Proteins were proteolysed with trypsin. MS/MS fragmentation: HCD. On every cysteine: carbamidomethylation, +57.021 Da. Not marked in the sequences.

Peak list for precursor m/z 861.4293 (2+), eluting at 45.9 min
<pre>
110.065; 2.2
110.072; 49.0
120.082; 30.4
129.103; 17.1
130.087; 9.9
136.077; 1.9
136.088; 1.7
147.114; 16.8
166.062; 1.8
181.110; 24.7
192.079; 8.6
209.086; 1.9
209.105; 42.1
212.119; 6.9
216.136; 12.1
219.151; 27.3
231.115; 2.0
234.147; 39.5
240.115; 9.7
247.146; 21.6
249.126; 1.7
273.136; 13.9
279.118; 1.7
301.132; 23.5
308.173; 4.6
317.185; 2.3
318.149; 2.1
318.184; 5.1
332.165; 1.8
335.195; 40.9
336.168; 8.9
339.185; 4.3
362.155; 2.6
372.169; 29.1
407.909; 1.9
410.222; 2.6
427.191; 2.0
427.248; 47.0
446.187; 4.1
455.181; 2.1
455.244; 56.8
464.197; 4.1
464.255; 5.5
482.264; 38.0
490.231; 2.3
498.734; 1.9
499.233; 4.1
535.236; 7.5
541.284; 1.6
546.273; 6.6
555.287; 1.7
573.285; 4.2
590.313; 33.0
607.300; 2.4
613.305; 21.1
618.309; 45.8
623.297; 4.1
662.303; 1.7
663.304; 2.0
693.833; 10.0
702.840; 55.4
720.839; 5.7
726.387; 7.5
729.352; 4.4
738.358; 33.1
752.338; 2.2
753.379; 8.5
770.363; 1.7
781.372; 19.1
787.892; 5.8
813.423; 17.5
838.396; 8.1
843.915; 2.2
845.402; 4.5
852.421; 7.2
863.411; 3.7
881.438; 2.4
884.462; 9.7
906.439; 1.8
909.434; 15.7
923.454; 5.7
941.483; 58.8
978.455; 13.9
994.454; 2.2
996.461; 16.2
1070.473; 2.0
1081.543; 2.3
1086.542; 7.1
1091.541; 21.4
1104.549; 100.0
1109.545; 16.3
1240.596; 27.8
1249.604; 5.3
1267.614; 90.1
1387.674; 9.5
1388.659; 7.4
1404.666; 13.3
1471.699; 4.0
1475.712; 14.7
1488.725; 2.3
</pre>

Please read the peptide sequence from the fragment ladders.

The neutral mass calculated from the precursor m/z 861.4293 and charge 2+ is 1720.844 Da.

In the y series, reading runs from the C-terminus and begins at water plus a proton (19.018):
y1 147.114: +128.096 = K
y2 234.147: +87.033 = S
y3 335.195: +101.048 = T
y4 482.264: +147.069 = F
y5 613.305: +131.041 = M
y6 726.387: +113.082 = L/I
y7 813.423: +87.036 = S
y8 884.462: +71.039 = A
y9 941.483: +57.021 = G
y10 1104.549: +163.066 = Y
y11 1267.614: +163.065 = Y
y12 1404.666: +137.052 = H
y13 1475.712: +71.046 = A
Delta (MH+ - last y): 246.14 = a gap that fits F + V (order open)

b ladder from the N-terminus, baseline proton = 1.007:
b2 247.146: +246.139 = a gap that fits F + V (order open)
b3 318.184: +71.038 = A
b4 455.244: +137.060 = H
b5 618.309: +163.065 = Y
b6 781.372: +163.063 = Y
b7 838.396: +57.024 = G
b8 909.434: +71.038 = A
b9 996.461: +87.027 = S
b10 1109.545: +113.084 = L/I
b11 1240.596: +131.051 = M

Sequence with mass gaps: [gap 246.139]AHYYGASLMFTSK. Mass does not tell L from I, so L stands for either.

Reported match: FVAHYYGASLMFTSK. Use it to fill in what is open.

The gap of 246.139 is FV, calculated 246.137.
Its calculated mass is 1720.828 Da, and the precursor gives 1720.844.

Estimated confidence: high, 99%
Explained peaks: y10 = 1104.549; y11 = 1267.614; y9 = 941.483; b4 = 455.244; y12²⁺ = 702.840; imm(H) = 110.072; a4 = 427.248; b5 = 618.309; internal-AH = 209.105; y3 = 335.195; y2 = 234.147; y4 = 482.264; y13²⁺ = 738.358; a5 = 590.313; imm(F) = 120.082; internal-AHY = 372.169; b11 = 1240.596; a2 = 219.151; internal-AH-CO = 181.110; internal-HY = 301.132; b2 = 247.146; b10-H2O = 1091.541; y5 = 613.305; b6 = 781.372; y7 = 813.423; y1-H2O = 129.103; y1 = 147.114; b10 = 1109.545; b9 = 996.461; b8 = 909.434; y13 = 1475.712; internal-HY-CO = 273.136; b9-H2O = 978.455; y12 = 1404.666; y2-H2O = 216.136; y12-H2O²⁺ = 693.833; y1-NH3 = 130.087; y8 = 884.462; a6 = 753.379; b7 = 838.396; y6 = 726.387; internal-AHYY = 535.236; prec-H2O²⁺ = 852.421; y10-H2O = 1086.542; b10-H2O²⁺ = 546.273; y14²⁺ = 787.892; y4-H2O = 464.255; y11-H2O = 1249.604; b3 = 318.184; internal-VAH = 308.173; y13-H2O²⁺ = 729.352; internal-HYY = 464.197; a8 = 881.438; y3-H2O = 317.185; internal-FT-H2O = 231.115; imm(Y) = 136.077; b9²⁺ = 498.734; internal-SLM = 332.165; internal-FT = 249.126; internal-MF = 279.118